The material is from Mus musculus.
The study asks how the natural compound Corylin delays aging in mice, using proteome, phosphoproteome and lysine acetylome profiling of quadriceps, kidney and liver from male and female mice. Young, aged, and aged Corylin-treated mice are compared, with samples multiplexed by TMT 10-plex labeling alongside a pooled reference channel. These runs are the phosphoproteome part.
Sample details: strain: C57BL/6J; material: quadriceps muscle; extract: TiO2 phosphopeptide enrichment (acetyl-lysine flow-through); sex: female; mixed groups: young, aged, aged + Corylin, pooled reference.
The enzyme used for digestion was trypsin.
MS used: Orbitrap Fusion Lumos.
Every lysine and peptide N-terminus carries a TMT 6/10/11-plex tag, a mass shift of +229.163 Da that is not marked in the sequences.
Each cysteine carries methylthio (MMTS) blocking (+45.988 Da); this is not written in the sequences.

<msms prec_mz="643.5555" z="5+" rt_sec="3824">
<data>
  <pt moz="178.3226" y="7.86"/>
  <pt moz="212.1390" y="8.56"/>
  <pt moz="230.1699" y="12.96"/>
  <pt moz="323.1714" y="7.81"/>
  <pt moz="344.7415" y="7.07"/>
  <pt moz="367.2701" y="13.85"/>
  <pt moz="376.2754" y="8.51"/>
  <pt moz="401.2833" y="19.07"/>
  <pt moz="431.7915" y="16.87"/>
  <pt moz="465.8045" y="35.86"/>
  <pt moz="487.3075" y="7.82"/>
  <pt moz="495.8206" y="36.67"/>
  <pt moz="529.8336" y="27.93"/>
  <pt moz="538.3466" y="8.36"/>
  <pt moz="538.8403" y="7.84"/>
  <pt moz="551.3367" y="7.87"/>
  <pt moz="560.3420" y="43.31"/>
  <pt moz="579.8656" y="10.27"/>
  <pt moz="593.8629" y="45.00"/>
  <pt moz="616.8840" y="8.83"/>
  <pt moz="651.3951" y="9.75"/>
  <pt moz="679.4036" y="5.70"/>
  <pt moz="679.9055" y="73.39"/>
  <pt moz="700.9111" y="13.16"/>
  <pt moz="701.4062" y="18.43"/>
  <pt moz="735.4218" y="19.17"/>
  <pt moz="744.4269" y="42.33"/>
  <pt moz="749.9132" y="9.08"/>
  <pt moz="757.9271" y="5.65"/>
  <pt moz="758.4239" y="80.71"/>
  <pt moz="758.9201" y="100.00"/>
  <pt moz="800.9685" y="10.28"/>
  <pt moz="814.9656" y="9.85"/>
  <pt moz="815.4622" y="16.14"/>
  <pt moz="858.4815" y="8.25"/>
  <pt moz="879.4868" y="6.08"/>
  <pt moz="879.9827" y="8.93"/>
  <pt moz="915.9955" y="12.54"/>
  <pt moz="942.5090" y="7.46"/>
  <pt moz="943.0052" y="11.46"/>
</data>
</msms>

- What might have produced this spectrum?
  TKLEQQVDDLEGS(ph)LEQEKK - 99%

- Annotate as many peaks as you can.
  376.2754 y1, 367.2701 y2^2+, 431.7915 y3^2+, 495.8206 y4^2+, 560.3420 y5^2+, 616.8840 y6^2+, 344.7415 b2^2+, 401.2833 b3^2+, 465.8045 b4^2+, 529.8336 b5^2+, 593.8629 b6^2+, 700.9111 b8^2+, 758.4239 b9^2+, 814.9656 b10^2+, 879.4868 b11^2+, 487.3075 y4-NH3^2+, 551.3367 y5-H2O^2+, 651.3951 y7-H3PO4^2+, 679.9055 y8-H3PO4^2+, 744.4269 y9-H3PO4^2+, 800.9685 y10-H3PO4^2+, 858.4815 y11-H3PO4^2+, 915.9955 y12-H3PO4^2+, 749.9132 b9-NH3^2+, 942.5090 b13-H3PO4^2+, 230.1699 whole tag, 701.4062 b8^2+ isotope, 758.9201 b9^2+ isotope, 815.4622 b10^2+ isotope, 879.9827 b11^2+ isotope, 943.0052 b13-H3PO4^2+ isotope

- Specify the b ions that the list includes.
  b2, b3, b4, b5, b6, b8, b9, b10 and b11.

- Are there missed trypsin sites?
  Count: 2. Location: after K2 and K18.